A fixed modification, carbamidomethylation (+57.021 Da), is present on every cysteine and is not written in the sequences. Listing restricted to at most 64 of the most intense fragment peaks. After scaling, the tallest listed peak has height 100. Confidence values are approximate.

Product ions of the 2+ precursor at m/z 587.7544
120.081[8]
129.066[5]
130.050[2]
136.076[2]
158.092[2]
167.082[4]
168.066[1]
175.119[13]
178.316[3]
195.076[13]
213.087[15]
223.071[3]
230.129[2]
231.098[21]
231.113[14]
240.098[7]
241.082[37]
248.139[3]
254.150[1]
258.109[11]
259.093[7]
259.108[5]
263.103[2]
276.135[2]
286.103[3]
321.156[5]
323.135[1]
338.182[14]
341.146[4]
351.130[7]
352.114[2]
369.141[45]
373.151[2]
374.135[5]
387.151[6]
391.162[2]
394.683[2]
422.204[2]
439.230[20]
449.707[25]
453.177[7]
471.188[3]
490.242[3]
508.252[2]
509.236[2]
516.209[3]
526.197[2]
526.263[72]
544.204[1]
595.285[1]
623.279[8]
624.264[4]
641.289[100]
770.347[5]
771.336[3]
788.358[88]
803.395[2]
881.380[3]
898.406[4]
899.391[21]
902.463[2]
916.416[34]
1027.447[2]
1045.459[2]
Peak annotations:
y1	175.119
y2	338.182
y3	439.230
y4	526.263
y5	641.289
y6	788.358
y6^2	394.683
y7	916.416
y8	1045.459
b2	259.093
b3	387.151
y1-17	158.092
y2-17	321.156
y3-17	422.204
y4-18	508.252
y4-17	509.236
y5-18	623.279
y5-17	624.264
y6-18	770.347
y6-17	771.336
y7-18	898.406
y7-17	899.391
y7-18^2	449.707
y8-18	1027.447
b2-18	241.082
b3-18	369.141
b4-18	516.209
a2	231.098
internal-EQ-18	240.098
internal-QF-28	248.139
internal-EQ	258.109
internal-FN[+0.9840]	263.103
internal-QF	276.135
internal-QFN[+0.9840]	391.162
F immonium	120.081
Y immonium	136.076
Possible peptides:
1. EEQFN[+0.9840]STYR (confident)
Modified residues: deamidation on N5
Formula: C50H71N13O20
Monoisotopic mass: 1173.4938 Da
Mass error: +0.4 ppm
Intensity explained: 84%
Cleavages seen: 8 of 8
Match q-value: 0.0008
Taxon: Homo sapiens
Observed mass: 1173.494 Da

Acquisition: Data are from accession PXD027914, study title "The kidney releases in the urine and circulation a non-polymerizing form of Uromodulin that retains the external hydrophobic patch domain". The sample is from Homo sapiens. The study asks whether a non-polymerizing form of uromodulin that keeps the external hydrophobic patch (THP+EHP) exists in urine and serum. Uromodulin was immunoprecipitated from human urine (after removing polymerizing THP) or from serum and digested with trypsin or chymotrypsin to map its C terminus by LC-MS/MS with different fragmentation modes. Recorded for this sample: method: Orbitrap Fusion Lumos, trypsin digest, EThcD. Proteins were proteolysed with trypsin. Fragmentation type: HCD.